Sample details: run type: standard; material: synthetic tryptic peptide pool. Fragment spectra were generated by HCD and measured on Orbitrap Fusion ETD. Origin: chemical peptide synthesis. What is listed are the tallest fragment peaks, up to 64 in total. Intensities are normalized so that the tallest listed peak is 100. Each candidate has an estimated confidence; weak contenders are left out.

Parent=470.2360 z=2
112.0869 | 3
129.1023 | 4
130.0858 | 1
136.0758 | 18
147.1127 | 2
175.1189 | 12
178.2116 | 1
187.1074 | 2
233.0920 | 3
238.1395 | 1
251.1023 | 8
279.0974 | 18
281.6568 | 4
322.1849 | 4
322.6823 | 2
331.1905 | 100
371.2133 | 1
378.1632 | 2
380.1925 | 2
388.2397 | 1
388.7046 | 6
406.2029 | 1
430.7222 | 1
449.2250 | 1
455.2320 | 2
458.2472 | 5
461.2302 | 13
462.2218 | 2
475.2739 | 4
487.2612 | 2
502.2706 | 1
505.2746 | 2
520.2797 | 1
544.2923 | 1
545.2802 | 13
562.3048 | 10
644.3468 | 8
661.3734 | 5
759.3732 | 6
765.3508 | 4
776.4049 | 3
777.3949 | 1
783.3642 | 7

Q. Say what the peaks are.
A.
- y1 +R, 175.1189
- y3 +GR, 388.2397
- y4 +S, 475.2739
- y4 2+, 238.1395
- y5 +S, 562.3048
- y5 2+, 281.6568
- y6 +V, 661.3734
- y6 2+, 331.1905
- y7 +D, 776.4049
- y7 2+, 388.7046
- b2 +YD, 279.0974
- b3 +V, 378.1632
- b7, 765.3508
- y3-NH3, 371.2133
- y4-NH3, 458.2472
- y5-H2O, 544.2923
- y5-NH3, 545.2802
- y6-NH3, 644.3468
- y6-H2O 2+, 322.1849
- y7-NH3, 759.3732
- y7-NH3 2+, 380.1925
- a2, 251.1023
- p-H2O 2+, 461.2302
- internal VS, 187.1074
- imm(R-NH3), 112.0869
- imm(Y), 136.0758
- y6-H2O 2+ isotope, 322.6823
- y7 isotope, 777.3949

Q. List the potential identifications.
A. YDVSSGRR
Conf.: confident

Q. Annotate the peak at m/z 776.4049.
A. Peak m/z 776.4049 -> y7: the last 7 residues (DVSSGRR), charge 1+.

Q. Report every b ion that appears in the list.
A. b2, b3 and b7.

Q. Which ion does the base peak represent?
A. m/z 331.1905 is identified as y6 2+, representing the last 6 residues (VSSGRR), charge 2+.

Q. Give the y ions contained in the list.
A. y1, y3, y4, y5, y6 and y7.